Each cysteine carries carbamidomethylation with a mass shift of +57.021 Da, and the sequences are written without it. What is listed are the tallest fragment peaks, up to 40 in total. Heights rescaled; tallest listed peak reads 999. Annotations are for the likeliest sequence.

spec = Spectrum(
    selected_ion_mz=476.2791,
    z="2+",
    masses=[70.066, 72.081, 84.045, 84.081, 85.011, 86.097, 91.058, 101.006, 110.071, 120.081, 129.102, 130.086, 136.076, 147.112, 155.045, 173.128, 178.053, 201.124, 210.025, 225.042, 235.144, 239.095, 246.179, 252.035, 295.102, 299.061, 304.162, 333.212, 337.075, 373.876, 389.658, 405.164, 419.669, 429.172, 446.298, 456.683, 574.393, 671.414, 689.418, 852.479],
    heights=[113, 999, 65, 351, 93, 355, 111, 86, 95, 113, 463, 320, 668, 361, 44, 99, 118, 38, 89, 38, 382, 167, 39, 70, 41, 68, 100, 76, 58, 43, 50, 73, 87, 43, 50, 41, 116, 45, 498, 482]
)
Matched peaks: 147.11: y1 +K, 246.18: y2 +V, 333.21: y3 +S, 446.30: y4 +L, 574.39: y5 +K, 689.42: y6 +D, 852.48: y7 +Y, 129.10: y1-H2O, 130.09: y1-NH3, 671.41: y6-H2O, 235.14: a2, 173.13: internal LS-CO, 201.12: internal LS, 72.08: imm V, 84.08: imm K-NH3, 86.10: imm L/I, 136.08: imm Y
ID: VYDKLSVK
Assignment confidence: 99%
PTMs: none
Molecular formula: C44H74N10O13
Calculated mass: 950.5437 Da
Mass error: -0.0 ppm
Matched intensity: 75%
Backbone bonds with an ion: 7 of 7
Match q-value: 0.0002
Protein: Putative auto-transporter adhesin, head GIN domain (SAMN05444388_101928, A0A1M5HMU5)
Residues: 32-39
Precursor neutral mass: 950.544 Da
Order not fixed by the main ion series: none

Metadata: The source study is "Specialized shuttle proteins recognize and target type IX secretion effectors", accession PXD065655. The sample was taken from Flavobacterium johnsoniae. Recorded for this sample: strain: CJ1827 (streptomycin-resistant derivative of ATCC 17061); material: cell lysate; medium: Casitone Yeast Extract (CYE); extract: anti-GFP co-immunoprecipitation after DSSO cross-linking. The enzyme used for digestion was trypsin. Instrument: Q Exactive Plus. The peak lists were processed by MaxQuant, which moves fragments of known charge to their 1+ m/z.